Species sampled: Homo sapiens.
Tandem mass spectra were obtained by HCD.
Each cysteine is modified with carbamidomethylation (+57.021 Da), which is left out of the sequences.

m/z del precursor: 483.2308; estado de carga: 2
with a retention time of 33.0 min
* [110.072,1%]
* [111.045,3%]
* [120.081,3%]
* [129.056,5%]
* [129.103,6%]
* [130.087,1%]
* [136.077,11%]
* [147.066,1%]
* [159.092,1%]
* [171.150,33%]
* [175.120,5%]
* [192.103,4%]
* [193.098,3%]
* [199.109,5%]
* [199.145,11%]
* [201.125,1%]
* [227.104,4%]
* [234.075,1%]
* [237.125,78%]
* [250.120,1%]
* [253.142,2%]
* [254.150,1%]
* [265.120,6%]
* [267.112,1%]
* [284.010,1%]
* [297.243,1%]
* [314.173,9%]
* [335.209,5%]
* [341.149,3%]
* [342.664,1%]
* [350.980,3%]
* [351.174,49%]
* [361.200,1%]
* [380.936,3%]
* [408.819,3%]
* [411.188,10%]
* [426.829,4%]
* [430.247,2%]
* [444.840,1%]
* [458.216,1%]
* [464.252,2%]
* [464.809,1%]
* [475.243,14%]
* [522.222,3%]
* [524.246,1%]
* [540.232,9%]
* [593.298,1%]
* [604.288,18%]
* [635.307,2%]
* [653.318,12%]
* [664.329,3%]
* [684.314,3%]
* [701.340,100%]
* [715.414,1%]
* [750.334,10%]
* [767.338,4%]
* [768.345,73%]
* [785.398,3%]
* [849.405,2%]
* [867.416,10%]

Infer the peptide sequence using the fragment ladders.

From precursor m/z 483.2308 and charge 2+, the neutral mass comes to 964.447 Da.

Reading from the C-terminal end, the y series starts at water plus a proton (19.018):
y1 175.120: +156.102 = R
y2 361.200: +186.080 = W
y3 475.243: +114.043 = N
y4 604.288: +129.045 = E
y5 701.340: +97.052 = P
From the final y ion to the whole peptide (MH+): 264.11 = possibly T + Y (order not shown)

From these steps alone: [gap 264.11]PENWR.

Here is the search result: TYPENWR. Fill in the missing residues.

264.11 = TY (calculated 264.111)
Its calculated mass is 964.440 Da, and the precursor gives 964.447.

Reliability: confident, 99%
Annotation:
| m/z | ion |
|---|---|
| 136.077 | immonium Y |
| 159.092 | immonium W |
| 175.120 | y1 |
| 199.109 | internal-PE-CO |
| 227.104 | internal-PE |
| 237.125 | a2 |
| 265.120 | b2 |
| 341.149 | internal-PEN |
| 342.664 | y5-NH3²⁺ |
| 351.174 | y5²⁺ |
| 361.200 | y2 |
| 458.216 | y3-NH3 |
| 475.243 | y3 |
| 604.288 | y4 |
| 684.314 | y5-NH3 |
| 701.340 | y5 |